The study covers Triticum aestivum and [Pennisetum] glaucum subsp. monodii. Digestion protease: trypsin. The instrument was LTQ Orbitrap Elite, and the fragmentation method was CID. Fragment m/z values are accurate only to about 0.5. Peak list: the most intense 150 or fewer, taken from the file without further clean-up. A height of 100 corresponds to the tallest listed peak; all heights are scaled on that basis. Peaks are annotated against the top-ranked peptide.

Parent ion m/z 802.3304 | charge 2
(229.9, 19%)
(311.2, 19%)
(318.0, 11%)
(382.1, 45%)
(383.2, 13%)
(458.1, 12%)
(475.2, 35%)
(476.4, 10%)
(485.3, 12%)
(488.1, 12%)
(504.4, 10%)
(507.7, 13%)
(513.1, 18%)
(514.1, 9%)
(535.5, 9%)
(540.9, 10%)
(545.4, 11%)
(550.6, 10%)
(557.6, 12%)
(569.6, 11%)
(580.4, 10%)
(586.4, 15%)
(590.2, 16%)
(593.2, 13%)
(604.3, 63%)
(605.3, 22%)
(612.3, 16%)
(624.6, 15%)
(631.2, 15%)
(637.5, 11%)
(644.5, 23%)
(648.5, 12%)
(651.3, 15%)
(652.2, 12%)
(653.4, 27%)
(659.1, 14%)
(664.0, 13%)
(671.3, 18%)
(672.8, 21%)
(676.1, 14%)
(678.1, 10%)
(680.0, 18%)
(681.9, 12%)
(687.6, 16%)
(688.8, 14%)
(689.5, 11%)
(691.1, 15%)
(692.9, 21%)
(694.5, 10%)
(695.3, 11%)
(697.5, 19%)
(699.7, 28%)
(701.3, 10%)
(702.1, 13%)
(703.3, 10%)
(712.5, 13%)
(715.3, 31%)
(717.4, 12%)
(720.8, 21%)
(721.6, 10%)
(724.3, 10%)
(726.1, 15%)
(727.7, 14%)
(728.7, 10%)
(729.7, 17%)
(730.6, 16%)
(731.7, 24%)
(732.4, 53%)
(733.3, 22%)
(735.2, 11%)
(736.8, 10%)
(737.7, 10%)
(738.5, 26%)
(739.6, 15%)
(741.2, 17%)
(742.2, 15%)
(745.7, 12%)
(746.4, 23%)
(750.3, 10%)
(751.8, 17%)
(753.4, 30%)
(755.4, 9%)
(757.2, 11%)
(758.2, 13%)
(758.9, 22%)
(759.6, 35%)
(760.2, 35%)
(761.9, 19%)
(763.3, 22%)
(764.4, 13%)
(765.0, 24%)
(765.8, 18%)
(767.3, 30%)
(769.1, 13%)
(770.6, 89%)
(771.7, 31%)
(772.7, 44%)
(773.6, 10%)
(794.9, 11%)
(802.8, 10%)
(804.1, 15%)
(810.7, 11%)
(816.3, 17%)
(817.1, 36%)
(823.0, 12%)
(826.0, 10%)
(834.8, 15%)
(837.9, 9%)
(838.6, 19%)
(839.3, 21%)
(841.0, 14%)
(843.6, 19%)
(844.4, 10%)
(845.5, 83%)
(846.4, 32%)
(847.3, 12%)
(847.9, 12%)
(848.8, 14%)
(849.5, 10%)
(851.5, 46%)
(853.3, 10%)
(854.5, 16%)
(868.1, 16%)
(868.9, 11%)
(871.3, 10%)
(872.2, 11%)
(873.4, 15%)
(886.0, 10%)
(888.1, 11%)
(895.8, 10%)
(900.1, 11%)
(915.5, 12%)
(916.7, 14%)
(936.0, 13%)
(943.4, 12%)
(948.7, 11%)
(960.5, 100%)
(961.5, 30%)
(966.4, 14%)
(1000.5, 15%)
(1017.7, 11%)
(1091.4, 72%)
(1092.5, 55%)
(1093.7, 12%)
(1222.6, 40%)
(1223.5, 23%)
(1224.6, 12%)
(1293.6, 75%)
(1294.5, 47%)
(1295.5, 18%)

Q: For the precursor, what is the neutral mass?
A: Using (m/z − 1.00728) × 2, the mass is 1602.646 Da.

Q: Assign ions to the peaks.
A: 475.2 = y4, 604.3 = y5, 732.4 = y6, 845.5 = y7, 960.5 = y8, 1091.4 = y9, 1222.6 = y10, 1293.6 = y11, 311.2 = b2, 382.1 = b3, 513.1 = b4, 1000.5 = b8, 741.2 = b6-18, 383.2 = b3 isotope, 605.3 = y5 isotope, 733.3 = y6 isotope, 846.4 = y7 isotope, 961.5 = y8 isotope, 1092.5 = y9 isotope, 1223.5 = y10 isotope, 1294.5 = y11 isotope

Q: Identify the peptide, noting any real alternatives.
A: YM[Oxidation]AMMDLQEGNER (0.99)

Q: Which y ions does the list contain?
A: y4, y5, y6, y7, y8, y9, y10 and y11.

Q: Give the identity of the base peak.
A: The peak at m/z 960.5 comes from y8, that is, the last 8 residues (DLQEGNER), charge 1+.

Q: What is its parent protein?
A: Malic enzyme (LOC123079139, A0A3B6GW23, Triticum aestivum), residues 179 to 191; the same sequence is also encoded elsewhere (other genes: 1).